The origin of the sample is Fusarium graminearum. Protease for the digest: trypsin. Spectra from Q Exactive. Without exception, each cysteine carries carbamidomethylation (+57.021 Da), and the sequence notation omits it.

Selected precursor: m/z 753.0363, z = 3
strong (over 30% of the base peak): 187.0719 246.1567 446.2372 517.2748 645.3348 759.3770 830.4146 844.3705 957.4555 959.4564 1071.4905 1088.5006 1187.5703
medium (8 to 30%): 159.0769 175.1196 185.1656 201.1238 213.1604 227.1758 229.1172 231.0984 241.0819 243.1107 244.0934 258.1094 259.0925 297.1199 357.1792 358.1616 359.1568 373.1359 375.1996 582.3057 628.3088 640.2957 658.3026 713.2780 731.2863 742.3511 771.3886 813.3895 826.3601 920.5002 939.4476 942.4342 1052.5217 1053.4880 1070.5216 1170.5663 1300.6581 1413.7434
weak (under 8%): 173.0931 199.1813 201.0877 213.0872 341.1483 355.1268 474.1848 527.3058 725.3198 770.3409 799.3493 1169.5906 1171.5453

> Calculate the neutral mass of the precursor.
The m/z less the proton mass (1.00728), all multiplied by 3, is 2256.087 Da.

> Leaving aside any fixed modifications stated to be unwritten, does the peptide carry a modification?
No, none.

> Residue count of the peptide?
Residues: 21.

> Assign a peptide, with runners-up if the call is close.
GEATEDQILLVEEANQAAEAR [almost certain]

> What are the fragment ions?
175.12 [y1] | 246.16 [y2] | 375.20 [y3] | 446.24 [y4] | 517.27 [y5] | 645.33 [y6] | 759.38 [y7] | 830.41 [y8] | 959.46 [y9] | 1088.50 [y10] | 1187.57 [y11] | 1300.66 [y12] | 1413.74 [y13] | 187.07 [b2] | 258.11 [b3] | 359.16 [b4] | 731.29 [b7] | 844.37 [b8] | 957.46 [b9] | 628.31 [y6-17] | 742.35 [y7-17] | 813.39 [y8-17] | 942.43 [y9-17] | 341.15 [b4-18] | 713.28 [b7-18] | 826.36 [b8-18] | 939.45 [b9-18] | 1052.52 [b10-18] | 159.08 [a2] | 173.09 [int. AT] | 185.17 [int. LV-28] | 199.18 [int. IL-28] | 201.09 [int. EA] | 201.12 [int. VE-28] | 213.09 [int. TE-18] | 213.16 [int. LV] | 227.18 [int. IL] | 229.12 [int. VE] | 231.10 [int. TE] | 241.08 [int. EE-18] | 243.11 [int. NQ] | 244.09 [int. DQ] | 259.09 [int. EE] | 355.13 [int. EDQ-18] | 357.18 [int. DQI] | 358.16 [int. VEE] | 373.14 [int. EDQ] | 474.18 [int. TEDQ]

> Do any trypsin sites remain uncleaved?
Zero.

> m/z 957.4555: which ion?
The peak at m/z 957.4555 is assigned to b9, which represents the first 9 residues (GEATEDQIL), charge 1+.